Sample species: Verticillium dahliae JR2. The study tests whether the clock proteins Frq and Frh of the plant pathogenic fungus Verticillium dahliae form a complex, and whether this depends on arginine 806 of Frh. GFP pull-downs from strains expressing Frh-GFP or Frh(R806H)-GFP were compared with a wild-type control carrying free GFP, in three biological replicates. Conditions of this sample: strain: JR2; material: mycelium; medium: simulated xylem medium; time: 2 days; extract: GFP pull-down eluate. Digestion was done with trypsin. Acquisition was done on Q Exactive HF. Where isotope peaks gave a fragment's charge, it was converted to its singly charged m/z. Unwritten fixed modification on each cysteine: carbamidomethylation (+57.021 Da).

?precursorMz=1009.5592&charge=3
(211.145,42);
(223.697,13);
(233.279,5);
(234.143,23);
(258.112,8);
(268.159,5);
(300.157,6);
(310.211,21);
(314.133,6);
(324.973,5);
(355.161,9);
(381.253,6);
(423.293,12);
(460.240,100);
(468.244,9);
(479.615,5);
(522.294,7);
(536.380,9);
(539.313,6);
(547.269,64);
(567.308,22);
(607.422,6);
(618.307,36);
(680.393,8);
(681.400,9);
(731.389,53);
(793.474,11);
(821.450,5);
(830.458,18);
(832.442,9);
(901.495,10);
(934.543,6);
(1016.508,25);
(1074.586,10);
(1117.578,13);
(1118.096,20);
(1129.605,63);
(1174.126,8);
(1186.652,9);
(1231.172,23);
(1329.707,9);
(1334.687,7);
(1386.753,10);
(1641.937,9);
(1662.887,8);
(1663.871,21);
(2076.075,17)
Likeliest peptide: no reliable match
Measured neutral mass: 3025.656 Da